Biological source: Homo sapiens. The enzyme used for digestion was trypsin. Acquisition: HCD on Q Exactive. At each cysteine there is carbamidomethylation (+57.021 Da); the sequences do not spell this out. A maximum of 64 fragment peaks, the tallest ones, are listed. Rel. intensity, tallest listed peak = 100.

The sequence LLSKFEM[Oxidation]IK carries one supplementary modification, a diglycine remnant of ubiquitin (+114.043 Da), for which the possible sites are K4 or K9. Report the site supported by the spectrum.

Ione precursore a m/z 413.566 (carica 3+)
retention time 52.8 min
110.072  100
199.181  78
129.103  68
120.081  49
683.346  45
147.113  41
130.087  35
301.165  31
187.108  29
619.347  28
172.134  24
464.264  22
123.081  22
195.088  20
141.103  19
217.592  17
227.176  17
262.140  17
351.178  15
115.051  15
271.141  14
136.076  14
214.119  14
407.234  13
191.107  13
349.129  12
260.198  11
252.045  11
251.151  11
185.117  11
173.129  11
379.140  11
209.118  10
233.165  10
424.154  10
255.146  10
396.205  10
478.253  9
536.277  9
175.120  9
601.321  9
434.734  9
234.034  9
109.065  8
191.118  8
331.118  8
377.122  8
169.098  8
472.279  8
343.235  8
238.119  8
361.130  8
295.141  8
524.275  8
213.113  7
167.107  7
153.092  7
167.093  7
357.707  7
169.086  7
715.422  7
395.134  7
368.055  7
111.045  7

LLSK[GG]FEM[Oxidation]IK, with K4 as the site. y1 at 147.113, y3 at 407.234 and y5 at 683.346 can be explained by K4 but not by K9.

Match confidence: 0.99
Assigned peaks:
  147.113 y1
  260.198 y2
  407.234 y3
  536.277 y4
  683.346 y5
  227.176 b2
  129.103 y1-H2O
  130.087 y1-NH3
  343.235 y3-CH4SO
  472.279 y4-CH4SO
  619.347 y5-CH4SO
  199.181 a2
  424.154 internal-FEM[Oxidation]
  120.081 F immonium